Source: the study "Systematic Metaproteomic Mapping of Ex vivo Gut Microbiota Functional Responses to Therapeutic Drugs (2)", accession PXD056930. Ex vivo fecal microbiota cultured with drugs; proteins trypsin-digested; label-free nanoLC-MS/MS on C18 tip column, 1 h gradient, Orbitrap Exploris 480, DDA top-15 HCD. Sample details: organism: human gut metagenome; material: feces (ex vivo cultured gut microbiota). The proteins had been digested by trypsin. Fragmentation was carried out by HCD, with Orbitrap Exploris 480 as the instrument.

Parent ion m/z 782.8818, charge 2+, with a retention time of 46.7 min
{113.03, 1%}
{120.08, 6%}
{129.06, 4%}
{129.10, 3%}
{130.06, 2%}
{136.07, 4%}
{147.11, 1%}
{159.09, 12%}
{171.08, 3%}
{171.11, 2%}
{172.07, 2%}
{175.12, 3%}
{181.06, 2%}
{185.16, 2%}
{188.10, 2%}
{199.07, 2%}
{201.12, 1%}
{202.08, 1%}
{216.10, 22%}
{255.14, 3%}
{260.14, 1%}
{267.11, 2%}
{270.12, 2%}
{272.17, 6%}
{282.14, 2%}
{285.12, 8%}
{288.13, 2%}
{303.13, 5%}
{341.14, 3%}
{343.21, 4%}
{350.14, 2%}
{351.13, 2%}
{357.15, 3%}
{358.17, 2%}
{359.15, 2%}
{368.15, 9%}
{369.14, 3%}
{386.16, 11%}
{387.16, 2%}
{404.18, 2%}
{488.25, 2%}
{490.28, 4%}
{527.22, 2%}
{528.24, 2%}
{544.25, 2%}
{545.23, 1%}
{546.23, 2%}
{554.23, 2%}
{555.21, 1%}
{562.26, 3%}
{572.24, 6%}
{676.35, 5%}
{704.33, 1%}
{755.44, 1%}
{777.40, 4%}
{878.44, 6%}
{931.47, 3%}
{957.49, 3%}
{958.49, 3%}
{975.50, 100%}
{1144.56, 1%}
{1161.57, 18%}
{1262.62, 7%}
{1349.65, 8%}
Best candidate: TNSTWPTTWFAPR (0.99)
Mods: none
Formula: C73H101N19O20
Matched intensity: 77%
Cleavages seen: 11 of 12
Precursor neutral mass: 1563.749 Da
Order not shown by the fragments: T1-N2
Labelled peaks: 120.08 F immonium, 159.09 W immonium, 175.12 y1, 188.10 a2, 199.07 b2-NH3, 202.08 internal NS, 216.10 b2, 255.14 y2-NH3, 260.14 internal TW-CO, 270.12 internal TW-H2O, 272.17 y2, 285.12 b3-H2O, 288.13 internal TW, 303.13 b3, 343.21 y3, 386.16 b4-H2O, 404.18 b4, 488.25 y8 2+, 490.28 y4, 572.24 b5-H2O, 676.35 y5, 704.33 internal PTTWFA, 777.40 y6, 878.44 y7, 957.49 y8-H2O, 958.49 y8-H2O iso1, 975.50 y8, 1144.56 y9-NH3, 1161.57 y9, 1262.62 y10, 1349.65 y11